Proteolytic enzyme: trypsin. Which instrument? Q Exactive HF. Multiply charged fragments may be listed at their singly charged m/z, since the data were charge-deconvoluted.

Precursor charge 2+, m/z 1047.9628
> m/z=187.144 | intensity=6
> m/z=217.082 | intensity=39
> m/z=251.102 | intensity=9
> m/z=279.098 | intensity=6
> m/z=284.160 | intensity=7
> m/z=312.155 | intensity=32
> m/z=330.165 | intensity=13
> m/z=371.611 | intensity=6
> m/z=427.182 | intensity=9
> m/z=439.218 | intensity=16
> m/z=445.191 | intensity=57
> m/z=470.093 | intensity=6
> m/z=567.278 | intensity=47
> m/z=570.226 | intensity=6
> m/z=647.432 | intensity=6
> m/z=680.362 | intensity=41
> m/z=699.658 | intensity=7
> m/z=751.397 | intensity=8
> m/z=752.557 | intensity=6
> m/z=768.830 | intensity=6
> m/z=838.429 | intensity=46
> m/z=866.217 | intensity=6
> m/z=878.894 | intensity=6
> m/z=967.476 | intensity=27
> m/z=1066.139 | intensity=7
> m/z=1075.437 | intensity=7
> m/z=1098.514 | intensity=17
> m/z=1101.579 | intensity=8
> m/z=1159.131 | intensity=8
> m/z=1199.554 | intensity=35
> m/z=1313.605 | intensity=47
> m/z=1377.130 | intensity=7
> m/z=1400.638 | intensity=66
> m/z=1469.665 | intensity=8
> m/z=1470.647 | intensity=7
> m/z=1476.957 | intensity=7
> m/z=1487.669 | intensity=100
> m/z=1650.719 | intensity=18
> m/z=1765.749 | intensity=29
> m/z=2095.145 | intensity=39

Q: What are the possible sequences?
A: DTLDYSSNTMESALQYEK - very high

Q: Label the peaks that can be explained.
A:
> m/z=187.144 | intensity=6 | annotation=?
> m/z=217.082 | intensity=39 | annotation=b2
> m/z=251.102 | intensity=9 | annotation=YS internal
> m/z=279.098 | intensity=6 | annotation=DY internal
> m/z=284.160 | intensity=7 | annotation=?
> m/z=312.155 | intensity=32 | annotation=b3-18
> m/z=330.165 | intensity=13 | annotation=b3
> m/z=371.611 | intensity=6 | annotation=?
> m/z=427.182 | intensity=9 | annotation=b4-18
> m/z=439.218 | intensity=16 | annotation=y3
> m/z=445.191 | intensity=57 | annotation=b4
> m/z=470.093 | intensity=6 | annotation=?
> m/z=567.278 | intensity=47 | annotation=y4
> m/z=570.226 | intensity=6 | annotation=?
> m/z=647.432 | intensity=6 | annotation=?
> m/z=680.362 | intensity=41 | annotation=y5
> m/z=699.658 | intensity=7 | annotation=?
> m/z=751.397 | intensity=8 | annotation=y6
> m/z=752.557 | intensity=6 | annotation=?
> m/z=768.830 | intensity=6 | annotation=?
> m/z=838.429 | intensity=46 | annotation=y7
> m/z=866.217 | intensity=6 | annotation=?
> m/z=878.894 | intensity=6 | annotation=?
> m/z=967.476 | intensity=27 | annotation=y8
> m/z=1066.139 | intensity=7 | annotation=?
> m/z=1075.437 | intensity=7 | annotation=?
> m/z=1098.514 | intensity=17 | annotation=y9
> m/z=1101.579 | intensity=8 | annotation=?
> m/z=1159.131 | intensity=8 | annotation=?
> m/z=1199.554 | intensity=35 | annotation=y10
> m/z=1313.605 | intensity=47 | annotation=y11
> m/z=1377.130 | intensity=7 | annotation=?
> m/z=1400.638 | intensity=66 | annotation=y12
> m/z=1469.665 | intensity=8 | annotation=y13-18
> m/z=1470.647 | intensity=7 | annotation=y13-17
> m/z=1476.957 | intensity=7 | annotation=?
> m/z=1487.669 | intensity=100 | annotation=y13
> m/z=1650.719 | intensity=18 | annotation=y14
> m/z=1765.749 | intensity=29 | annotation=y15
> m/z=2095.145 | intensity=39 | annotation=?

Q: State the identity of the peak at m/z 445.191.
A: The peak at m/z 445.191 belongs to b4, i.e. the first 4 residues (DTLD), charge 1+.